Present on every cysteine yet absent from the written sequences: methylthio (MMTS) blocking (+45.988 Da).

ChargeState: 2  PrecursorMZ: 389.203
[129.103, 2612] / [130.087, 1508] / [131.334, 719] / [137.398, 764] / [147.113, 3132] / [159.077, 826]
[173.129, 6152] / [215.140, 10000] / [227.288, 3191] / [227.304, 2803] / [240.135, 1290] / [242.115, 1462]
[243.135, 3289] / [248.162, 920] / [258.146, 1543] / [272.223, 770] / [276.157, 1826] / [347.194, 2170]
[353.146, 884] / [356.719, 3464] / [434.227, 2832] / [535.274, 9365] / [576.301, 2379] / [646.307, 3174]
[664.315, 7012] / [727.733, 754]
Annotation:
* 147.113 = y1 +K
* 276.157 = y2 +E
* 347.194 = y3 +A
* 434.227 = y4 +S
* 535.274 = y5 +T
* 664.315 = y6 +E
* 243.135 = b2 +LE
* 129.103 = y1-H2O
* 130.087 = y1-NH3
* 258.146 = y2-H2O
* 646.307 = y6-H2O
* 215.140 = a2
* 159.077 = SA internal
Candidate: LETSAEK (confident, 99%)
Calculated monoisotopic mass: 776.3916 Da; Share of listed intensity explained: 66%; Bonds covered: 6 of 6; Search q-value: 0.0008; Residues whose order the peaks leave open: none

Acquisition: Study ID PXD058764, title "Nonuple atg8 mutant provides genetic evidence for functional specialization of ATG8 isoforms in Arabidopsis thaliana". The sample derives from Arabidopsis thaliana. Sample conditions: strain: Col-0; material: seedlings, 7-day-old; extract: streptavidin pull-down of biotinylated proteins, on-bead trypsin digest. The proteins underwent trypsin digestion. Instrument used: Orbitrap Exploris 480. Fragmentation used: HCD.